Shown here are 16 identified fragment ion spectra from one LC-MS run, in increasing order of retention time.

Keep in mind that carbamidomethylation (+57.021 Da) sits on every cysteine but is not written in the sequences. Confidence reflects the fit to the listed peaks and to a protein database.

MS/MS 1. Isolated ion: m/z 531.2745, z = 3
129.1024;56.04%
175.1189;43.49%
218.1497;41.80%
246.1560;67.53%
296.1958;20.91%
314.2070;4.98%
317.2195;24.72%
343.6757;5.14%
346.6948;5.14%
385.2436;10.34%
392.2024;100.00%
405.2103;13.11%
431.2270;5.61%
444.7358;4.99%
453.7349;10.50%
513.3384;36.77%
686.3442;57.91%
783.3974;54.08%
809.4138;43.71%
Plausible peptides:
#1 RHHYSKPPLDDAR 90%
Calculated mass: 1590.8015 Da
Neutral mass: 1590.802 Da
Ions assigned:
175.12,y1
246.16,y2
686.34,y6
343.68,y6 2+
783.40,y7
392.20,y7 2+
431.23,b3
809.41,b6
405.21,b6 2+
453.73,b7 2+
444.74,b7-H2O 2+

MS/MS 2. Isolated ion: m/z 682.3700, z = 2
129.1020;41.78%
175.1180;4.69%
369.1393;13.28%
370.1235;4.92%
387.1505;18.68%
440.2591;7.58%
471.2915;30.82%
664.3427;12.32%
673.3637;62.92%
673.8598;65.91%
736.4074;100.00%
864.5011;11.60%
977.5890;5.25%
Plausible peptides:
#1 QEELKPQAPAPR 90%
Calculated mass: 1362.7256 Da
Neutral mass: 1362.725 Da
Ions assigned:
175.12,y1
440.26,y4
736.41,y7
864.50,y8
977.59,y9
387.15,b3
369.14,b3-H2O
370.12,b3-NH3
673.36,precursor-H2O 2+
673.86,precursor-NH3 2+

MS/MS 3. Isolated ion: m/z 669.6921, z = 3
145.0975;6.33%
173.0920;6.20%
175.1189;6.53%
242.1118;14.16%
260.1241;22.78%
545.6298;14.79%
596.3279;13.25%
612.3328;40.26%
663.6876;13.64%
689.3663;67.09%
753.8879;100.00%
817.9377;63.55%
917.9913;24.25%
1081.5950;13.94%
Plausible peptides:
#1 TASLKEGEKPVFYRPER 90%
Calculated mass: 2006.0585 Da
Neutral mass: 2006.054 Da
Ions assigned:
175.12,y1
689.37,y11 2+
753.89,y12 2+
817.94,y13 2+
917.99,y15 2+
173.09,b2
260.12,b3
242.11,b3-H2O
612.33,b6-H2O
145.10,a2
663.69,precursor-H2O 3+

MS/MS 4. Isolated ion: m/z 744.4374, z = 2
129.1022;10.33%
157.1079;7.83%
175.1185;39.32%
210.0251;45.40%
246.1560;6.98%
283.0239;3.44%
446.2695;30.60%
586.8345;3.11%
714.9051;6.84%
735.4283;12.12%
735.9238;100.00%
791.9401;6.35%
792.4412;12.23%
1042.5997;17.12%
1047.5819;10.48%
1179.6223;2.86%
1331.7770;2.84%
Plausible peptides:
#1 RGVKPVLYEGLTR 90%
Calculated mass: 1486.8620 Da
Neutral mass: 1486.860 Da
Ions assigned:
175.12,y1
446.27,y4
1047.58,y9
1331.78,y12
1042.60,b9
157.11,y1-H2O
735.43,precursor-H2O 2+
735.92,precursor-NH3 2+

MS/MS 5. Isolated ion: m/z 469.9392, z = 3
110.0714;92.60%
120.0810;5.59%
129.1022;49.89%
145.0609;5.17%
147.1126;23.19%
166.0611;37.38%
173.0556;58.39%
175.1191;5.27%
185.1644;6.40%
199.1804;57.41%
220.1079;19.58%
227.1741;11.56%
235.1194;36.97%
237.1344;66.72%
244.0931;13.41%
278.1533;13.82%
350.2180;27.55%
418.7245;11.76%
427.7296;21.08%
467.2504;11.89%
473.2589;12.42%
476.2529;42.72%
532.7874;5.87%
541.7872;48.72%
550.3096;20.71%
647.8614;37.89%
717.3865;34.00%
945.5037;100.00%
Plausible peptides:
#1 ILVHPDKDLVMK 99%
Calculated mass: 1406.7956 Da
Neutral mass: 1406.796 Da
Ions assigned:
147.11,y1
278.15,y2
945.50,y8
473.26,y8 2+
541.79,y9 2+
647.86,y11 2+
227.17,b2
129.10,y1-H2O
532.79,y9-H2O 2+
199.18,a2
235.12,HP internal
237.13,VH internal
350.22,LVH internal
110.07,imm(H)

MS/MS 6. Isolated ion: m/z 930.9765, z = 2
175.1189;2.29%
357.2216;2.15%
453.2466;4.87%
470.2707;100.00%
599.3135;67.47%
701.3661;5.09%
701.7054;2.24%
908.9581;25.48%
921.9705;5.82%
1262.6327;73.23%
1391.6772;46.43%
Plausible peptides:
#1 TVRGEVVASTFDEPPTR 90%
Calculated mass: 1859.9377 Da
Neutral mass: 1859.938 Da
Ions assigned:
175.12,y1
470.27,y4
599.31,y5
357.22,b3
1262.63,b12
1391.68,b13
453.25,y4-NH3
921.97,precursor-H2O 2+

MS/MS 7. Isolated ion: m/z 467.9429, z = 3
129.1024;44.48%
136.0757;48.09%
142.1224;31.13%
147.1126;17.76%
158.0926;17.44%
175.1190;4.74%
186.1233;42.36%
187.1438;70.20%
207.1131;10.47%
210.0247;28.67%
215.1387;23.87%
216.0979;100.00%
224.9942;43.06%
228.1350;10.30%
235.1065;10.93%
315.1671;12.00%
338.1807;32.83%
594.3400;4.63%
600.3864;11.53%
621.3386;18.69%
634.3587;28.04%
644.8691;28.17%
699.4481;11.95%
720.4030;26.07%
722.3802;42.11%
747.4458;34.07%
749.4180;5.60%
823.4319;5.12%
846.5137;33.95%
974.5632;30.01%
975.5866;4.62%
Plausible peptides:
#1 ITNVQVIMKVEK 99%
Calculated mass: 1400.8061 Da
Neutral mass: 1400.807 Da
Ions assigned:
147.11,y1
634.36,y5
747.45,y6
846.51,y7
974.56,y8
594.34,y10 2+
644.87,y11 2+
215.14,b2
129.10,y1-H2O
187.14,a2
315.17,TNV internal

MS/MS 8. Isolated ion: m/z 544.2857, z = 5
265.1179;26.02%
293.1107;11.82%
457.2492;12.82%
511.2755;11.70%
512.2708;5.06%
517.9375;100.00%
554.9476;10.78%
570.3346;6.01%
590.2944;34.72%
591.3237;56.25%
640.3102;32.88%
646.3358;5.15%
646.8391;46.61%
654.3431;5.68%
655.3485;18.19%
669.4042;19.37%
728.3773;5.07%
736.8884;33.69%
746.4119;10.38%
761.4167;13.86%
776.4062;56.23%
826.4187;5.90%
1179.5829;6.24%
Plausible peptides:
#1 KKEFVEIYEPFKPQQSVEQAHR 90%
Calculated mass: 2716.3973 Da
Neutral mass: 2716.392 Da
Ions assigned:
511.28,y4
640.31,y5
826.42,y7
1179.58,y10
590.29,y10 2+
654.34,y11 2+
776.41,y13 2+
517.94,y13 3+
761.42,b6
265.12,YE-CO internal
293.11,YE internal

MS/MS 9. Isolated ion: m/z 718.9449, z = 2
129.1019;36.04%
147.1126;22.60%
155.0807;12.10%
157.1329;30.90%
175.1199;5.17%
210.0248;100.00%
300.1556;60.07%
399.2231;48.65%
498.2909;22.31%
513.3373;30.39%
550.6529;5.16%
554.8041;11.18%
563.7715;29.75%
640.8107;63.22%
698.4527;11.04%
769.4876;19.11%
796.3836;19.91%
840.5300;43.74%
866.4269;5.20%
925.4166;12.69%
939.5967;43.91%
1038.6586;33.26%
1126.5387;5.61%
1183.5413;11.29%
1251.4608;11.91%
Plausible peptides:
#1 ADLVVVAAGKPGLVK 99%
Calculated mass: 1435.8762 Da
Neutral mass: 1435.875 Da
Ions assigned:
147.11,y1
513.34,y5
698.45,y7
769.49,y8
840.53,y9
939.60,y10
1038.66,y11
300.16,b3
399.22,b4
498.29,b5
129.10,y1-H2O
155.08,PG internal

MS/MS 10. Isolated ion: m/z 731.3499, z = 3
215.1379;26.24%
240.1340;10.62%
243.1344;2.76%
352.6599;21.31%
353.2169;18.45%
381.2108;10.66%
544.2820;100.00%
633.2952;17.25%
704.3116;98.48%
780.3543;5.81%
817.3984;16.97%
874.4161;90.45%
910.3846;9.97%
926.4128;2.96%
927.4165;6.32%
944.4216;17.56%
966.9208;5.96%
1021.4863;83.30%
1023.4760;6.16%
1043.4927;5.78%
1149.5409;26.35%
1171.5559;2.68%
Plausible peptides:
#1 EIGVETGGSNVQFGICPNTGR 90%
Calculated mass: 2191.0328 Da
Neutral mass: 2191.028 Da
Ions assigned:
544.28,y5
704.31,y6
352.66,y6 2+
817.40,y7
874.42,y8
1021.49,y9
1149.54,y10
243.13,b2
944.42,b10
1043.49,b11
1171.56,b12
381.21,b4-H2O
926.41,b10-H2O
215.14,a2

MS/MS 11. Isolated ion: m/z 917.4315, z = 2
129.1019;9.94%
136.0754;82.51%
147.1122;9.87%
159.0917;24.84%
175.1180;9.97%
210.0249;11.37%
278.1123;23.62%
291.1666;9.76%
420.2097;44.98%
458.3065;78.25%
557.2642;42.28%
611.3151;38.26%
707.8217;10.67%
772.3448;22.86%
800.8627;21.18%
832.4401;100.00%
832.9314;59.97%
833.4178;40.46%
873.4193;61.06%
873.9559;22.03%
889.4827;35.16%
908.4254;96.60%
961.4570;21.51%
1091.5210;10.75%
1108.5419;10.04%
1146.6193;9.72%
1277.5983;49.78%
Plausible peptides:
#1 RPELDFDAFWHEGSK 99%
Calculated mass: 1832.8482 Da
Neutral mass: 1832.848 Da
Ions assigned:
147.11,y1
291.17,y3
420.21,y4
557.26,y5
961.46,y8
611.32,b5
873.42,b7
1091.52,b9
1277.60,b10
707.82,b11 2+
772.34,b12 2+
800.86,b13 2+
129.10,y1-H2O
908.43,precursor-H2O 2+
159.09,imm(W)

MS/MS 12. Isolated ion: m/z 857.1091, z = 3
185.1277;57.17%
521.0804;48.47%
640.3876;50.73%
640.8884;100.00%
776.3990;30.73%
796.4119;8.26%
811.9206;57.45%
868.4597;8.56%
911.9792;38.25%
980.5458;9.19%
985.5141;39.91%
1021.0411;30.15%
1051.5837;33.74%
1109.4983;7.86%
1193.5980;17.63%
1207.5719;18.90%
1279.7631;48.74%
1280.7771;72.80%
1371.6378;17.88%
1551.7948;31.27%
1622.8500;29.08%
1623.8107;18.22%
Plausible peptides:
#1 AIADSAAFSIAGGGDTLAAIDKYGVSK 90%
Calculated mass: 2568.3071 Da
Neutral mass: 2568.305 Da
Ions assigned:
796.41,y7
980.55,y9
1051.58,y10
1551.79,y16
776.40,y16 2+
1622.85,y17
811.92,y17 2+
868.46,y18 2+
911.98,y19 2+
985.51,y20 2+
1021.04,y21 2+
185.13,b2

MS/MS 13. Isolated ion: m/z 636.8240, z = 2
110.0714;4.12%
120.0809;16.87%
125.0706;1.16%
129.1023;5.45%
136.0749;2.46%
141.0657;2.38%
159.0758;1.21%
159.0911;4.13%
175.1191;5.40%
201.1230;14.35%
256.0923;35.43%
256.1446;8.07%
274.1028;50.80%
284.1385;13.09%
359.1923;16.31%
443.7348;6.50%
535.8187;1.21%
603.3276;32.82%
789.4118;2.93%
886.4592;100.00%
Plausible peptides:
#1 ASDIPWPLSMR 99%
Calculated mass: 1271.6332 Da
Neutral mass: 1271.633 Da
Ions assigned:
175.12,y1
603.33,y5
789.41,y6
886.46,y7
443.73,y7 2+
159.08,b2
274.10,b3
141.07,b2-H2O
256.09,b3-H2O
201.12,LS internal
256.14,PW-CO internal
284.14,PW internal
159.09,imm(W)

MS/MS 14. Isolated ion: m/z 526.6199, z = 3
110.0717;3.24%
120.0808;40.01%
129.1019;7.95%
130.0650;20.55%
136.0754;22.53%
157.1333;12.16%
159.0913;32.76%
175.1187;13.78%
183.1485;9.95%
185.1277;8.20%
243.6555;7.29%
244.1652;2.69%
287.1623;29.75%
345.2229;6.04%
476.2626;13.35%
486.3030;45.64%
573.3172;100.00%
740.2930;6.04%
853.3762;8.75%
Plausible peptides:
#1 LASGLYTWLPMGLR 90%
Calculated mass: 1576.8436 Da
Neutral mass: 1576.838 Da
Ions assigned:
175.12,y1
345.22,y3
476.26,y4
573.32,y5
287.16,y5 2+
185.13,b2
157.13,a2
244.17,a3
136.08,imm(Y)
159.09,imm(W)

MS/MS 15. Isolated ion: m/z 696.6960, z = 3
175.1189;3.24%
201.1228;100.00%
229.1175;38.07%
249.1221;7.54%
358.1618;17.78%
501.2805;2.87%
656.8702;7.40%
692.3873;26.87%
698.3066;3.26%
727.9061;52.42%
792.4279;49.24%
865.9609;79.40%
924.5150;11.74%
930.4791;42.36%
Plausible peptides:
#1 DLEFEAAAQLRDEIAQLR 90%
Calculated mass: 2087.0647 Da
Neutral mass: 2087.066 Da
Ions assigned:
175.12,y1
656.87,y11 2+
692.39,y12 2+
727.91,y13 2+
792.43,y14 2+
865.96,y15 2+
930.48,y16 2+
229.12,b2
358.16,b3
201.12,a2

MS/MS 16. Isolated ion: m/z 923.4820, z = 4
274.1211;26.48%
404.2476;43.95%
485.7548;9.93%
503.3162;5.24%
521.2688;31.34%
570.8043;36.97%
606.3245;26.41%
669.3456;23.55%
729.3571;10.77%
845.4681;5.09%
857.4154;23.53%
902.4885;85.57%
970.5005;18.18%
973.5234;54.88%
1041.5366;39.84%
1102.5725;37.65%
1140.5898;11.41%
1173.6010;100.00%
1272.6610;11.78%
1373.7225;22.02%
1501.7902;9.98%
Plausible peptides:
#1 MAALEGGVGALAVASGMAAITYAIQTVAEAGDNIVSVAK 90%
Calculated mass: 3689.9008 Da
Neutral mass: 3689.899 Da
Ions assigned:
404.25,y4
503.32,y5
845.47,y8
902.49,y9
973.52,y10
1102.57,y11
1173.60,y12
1272.66,y13
1373.72,y14
1501.79,y15
274.12,b3
729.36,b8
857.42,b10
970.50,b11
1041.54,b12
1140.59,b13

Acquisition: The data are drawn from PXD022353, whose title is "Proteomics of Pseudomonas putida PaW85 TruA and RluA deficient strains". The sample was obtained from Pseudomonas putida KT2440. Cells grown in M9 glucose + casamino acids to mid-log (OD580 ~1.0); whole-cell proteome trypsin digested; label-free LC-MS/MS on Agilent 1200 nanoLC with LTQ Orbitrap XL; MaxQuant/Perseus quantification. Conditions of this sample: strain: PaW85 (KT2440 isogenic); material: whole cells; genotype: rluA deletion; medium: M9 glucose + casamino acids; time: mid-log phase. The peptides come from proteins digested with trypsin. Mass spectrometer used: LTQ Orbitrap XL.